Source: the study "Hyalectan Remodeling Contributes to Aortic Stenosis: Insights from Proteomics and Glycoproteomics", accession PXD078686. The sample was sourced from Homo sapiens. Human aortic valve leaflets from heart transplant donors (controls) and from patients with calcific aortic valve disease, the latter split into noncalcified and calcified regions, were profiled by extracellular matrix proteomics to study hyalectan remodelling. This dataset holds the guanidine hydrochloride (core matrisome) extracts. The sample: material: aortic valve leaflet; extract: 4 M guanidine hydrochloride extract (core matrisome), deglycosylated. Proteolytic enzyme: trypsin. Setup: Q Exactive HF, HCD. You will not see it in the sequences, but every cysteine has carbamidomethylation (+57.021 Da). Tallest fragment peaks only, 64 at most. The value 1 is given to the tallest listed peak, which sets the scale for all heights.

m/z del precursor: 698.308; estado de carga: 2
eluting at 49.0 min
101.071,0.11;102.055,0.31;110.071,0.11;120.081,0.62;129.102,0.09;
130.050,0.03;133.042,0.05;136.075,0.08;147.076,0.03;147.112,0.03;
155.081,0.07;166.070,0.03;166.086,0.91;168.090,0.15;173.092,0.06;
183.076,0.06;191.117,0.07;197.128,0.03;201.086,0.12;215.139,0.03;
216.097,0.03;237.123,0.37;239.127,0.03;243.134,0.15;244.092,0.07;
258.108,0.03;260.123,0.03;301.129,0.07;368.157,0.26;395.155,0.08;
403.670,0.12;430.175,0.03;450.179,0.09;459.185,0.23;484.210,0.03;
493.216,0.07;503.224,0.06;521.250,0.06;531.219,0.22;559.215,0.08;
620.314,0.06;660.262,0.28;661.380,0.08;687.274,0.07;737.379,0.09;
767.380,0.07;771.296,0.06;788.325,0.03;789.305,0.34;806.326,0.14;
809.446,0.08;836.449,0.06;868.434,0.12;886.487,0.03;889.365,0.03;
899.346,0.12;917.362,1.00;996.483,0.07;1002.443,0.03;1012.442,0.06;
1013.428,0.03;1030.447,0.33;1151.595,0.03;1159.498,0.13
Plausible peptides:
- TEHYEEQIEAF 0.99
Modified residues: none
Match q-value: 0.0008
Protein match: Complement component C9 (C9, P02748)
Residues: 214-224
Stretches of unproven order: T1-H3
Labelled peaks:
imm(Q): 101.071
imm(E): 102.055
imm(H): 110.071
imm(F): 120.081
imm(Y): 136.075
y1: 166.086
internal-EA-CO: 173.092
internal-EA-H2O: 183.076
internal-EA: 201.086
internal-IE-CO: 215.139
y2: 237.123
internal-IE: 243.134
internal-EQ: 258.108
internal-HY: 301.129
b3: 368.157
b6++: 395.155
internal-EHY: 430.175
b7-H2O++: 450.179
b7++: 459.185
a4: 503.224
b4: 531.219
internal-EHYE: 559.215
b5: 660.262
b6-H2O: 771.296
b6: 789.305
a7: 889.365
b7-H2O: 899.346
b7: 917.362
b8-H2O: 1012.442
b8-NH3: 1013.428
b8: 1030.447
b9: 1159.498